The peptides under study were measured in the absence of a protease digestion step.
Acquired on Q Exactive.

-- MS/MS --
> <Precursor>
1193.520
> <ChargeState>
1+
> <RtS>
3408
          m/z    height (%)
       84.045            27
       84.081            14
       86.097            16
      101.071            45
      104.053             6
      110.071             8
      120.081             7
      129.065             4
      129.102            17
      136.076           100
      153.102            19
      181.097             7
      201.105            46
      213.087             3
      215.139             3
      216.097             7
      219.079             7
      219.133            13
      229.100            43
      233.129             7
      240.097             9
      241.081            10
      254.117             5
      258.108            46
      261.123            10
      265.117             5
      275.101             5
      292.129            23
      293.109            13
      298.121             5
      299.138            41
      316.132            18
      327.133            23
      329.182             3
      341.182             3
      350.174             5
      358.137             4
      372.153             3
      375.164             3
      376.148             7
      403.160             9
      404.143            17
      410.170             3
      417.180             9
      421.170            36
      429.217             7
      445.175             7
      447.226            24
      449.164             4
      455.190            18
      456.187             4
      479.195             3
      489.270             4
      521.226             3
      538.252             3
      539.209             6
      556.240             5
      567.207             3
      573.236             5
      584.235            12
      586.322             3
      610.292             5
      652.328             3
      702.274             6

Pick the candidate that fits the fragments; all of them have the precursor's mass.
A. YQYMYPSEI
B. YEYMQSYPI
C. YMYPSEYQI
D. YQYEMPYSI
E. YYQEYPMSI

E, peptide YYQEYPMSI. b and y ions that find a matching peak: 2 for A, 1 for B, 0 for C, 5 for D and 7 for E.

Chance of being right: 99%
Peak annotations: y2 at 219.133 | y3 at 350.174 | y4 at 447.226 | y5 at 610.292 | b2 at 327.133 | b3 at 455.190 | b4 at 584.235 | y4-H2O at 429.217 | b4-NH3 at 567.207 | a2 at 299.138 | a4 at 556.240 | internal PMS-H2O at 298.121 | internal PMS at 316.132 | internal YQE-H2O at 403.160 | internal YQE at 421.170 | internal YPMS at 479.195 | E-H2O immonium at 84.045 | L/I immonium at 86.097 | Q immonium at 101.071 | M immonium at 104.053 | Y immonium at 136.076